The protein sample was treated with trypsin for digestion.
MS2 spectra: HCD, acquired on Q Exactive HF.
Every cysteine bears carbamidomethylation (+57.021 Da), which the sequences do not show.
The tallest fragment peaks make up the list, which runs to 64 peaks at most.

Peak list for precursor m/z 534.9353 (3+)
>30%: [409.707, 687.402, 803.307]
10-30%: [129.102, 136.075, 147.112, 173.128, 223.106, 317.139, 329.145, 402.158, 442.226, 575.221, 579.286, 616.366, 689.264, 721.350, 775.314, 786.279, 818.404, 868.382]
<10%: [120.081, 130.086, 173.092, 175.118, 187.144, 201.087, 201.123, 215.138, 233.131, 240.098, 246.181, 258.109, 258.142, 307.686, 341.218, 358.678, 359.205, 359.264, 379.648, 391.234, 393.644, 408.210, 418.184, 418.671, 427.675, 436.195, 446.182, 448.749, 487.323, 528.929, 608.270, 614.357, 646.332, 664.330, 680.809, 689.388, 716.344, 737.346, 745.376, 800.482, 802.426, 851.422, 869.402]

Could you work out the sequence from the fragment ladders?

The precursor ion (m/z 534.9353, charge 3+) has a neutral mass of 1601.784 Da.

y series (read from the C-terminus; start 19.018, water plus a proton):
y1 147.112: +128.094 = K
y2 246.181: +99.069 = V
y3 359.264: +113.083 = L/I
y4 487.323: +128.059 = Q
y5 616.366: +129.043 = E
y6 687.402: +71.036 = A
y7 800.482: +113.080 = L/I
From the final y ion to the whole peptide (MH+): 802.31 = residues left unassigned

b-ion ladder, read starting at the N-terminus, from a single proton (1.007):
b2 317.139: +316.132 = a gap that could be C(+57.02) + R
b3 446.182: +129.043 = E
b4 575.221: +129.039 = E
b5 689.264: +114.043 = N
b6 803.307: +114.043 = N

The steps fix (316.132 Da)EENNLAEQLVK, where a mass stands for residues that they leave open. Read L as L or I.

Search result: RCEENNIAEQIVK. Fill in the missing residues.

316.132: RC(cam), 316.132 by calculation
Whole peptide: calculated 1601.783 Da, measured 1601.784.

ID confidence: near certain
Peak annotations: 129.10 y1-H2O; 130.09 y1-NH3; 147.11 y1; 173.09 internal-AE-CO; 201.09 internal-AE; 240.10 internal-EQ-H2O; 246.18 y2; 258.11 internal-EQ; 317.14 b2; 329.15 internal-AEQ; 341.22 internal-QIV; 359.26 y3; 393.64 b6-NH3++; 402.16 b6++; 418.18 a3; 442.23 internal-IAEQ; 446.18 b3; 487.32 y4; 528.93 prec-H2O+++; 575.22 b4; 616.37 y5; 687.40 y6; 689.26 b5; 775.31 a6; 786.28 b6-NH3; 800.48 y7; 803.31 b6